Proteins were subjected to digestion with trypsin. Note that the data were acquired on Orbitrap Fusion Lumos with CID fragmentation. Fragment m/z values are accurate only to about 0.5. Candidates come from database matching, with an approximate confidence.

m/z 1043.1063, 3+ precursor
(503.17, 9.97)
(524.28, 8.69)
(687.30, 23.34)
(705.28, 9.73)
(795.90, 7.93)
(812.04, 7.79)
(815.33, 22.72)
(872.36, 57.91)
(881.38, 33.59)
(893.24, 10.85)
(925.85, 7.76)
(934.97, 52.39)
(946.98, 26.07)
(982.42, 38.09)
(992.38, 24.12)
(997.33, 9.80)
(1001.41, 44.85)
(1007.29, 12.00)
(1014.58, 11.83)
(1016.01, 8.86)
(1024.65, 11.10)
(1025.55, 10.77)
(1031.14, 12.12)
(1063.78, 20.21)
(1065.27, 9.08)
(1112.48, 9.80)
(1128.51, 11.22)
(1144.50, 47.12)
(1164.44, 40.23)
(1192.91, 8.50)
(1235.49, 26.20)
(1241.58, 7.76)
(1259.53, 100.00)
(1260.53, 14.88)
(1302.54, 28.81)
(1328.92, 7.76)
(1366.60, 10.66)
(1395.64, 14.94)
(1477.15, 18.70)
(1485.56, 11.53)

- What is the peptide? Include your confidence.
  (tmt)-SGYDYSELDPEM(ox)EMAYEGQYDAYR
Probability: 98%

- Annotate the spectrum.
  1259.53 b9 | 872.36 y7 | 934.97 y15++ | 1144.50 b8 | 1001.41 y8 | 1164.44 y9 | 982.42 b15++ | 881.38 b13++ | 1302.54 b20++ | 1235.49 y10 | 946.98 b14++ | 992.38 y16++ | 687.30 y5 | 815.33 y6 or b5 | 1063.78 b16++ | 1477.15 b23++ | 1395.64 b22++ | 1260.53 b9 13C | 1485.56 b11 | 1128.51 b17++ | 1366.60 y11 | 524.28 y4 | 925.85 y15-H2O++ | 1241.58 b9-H2O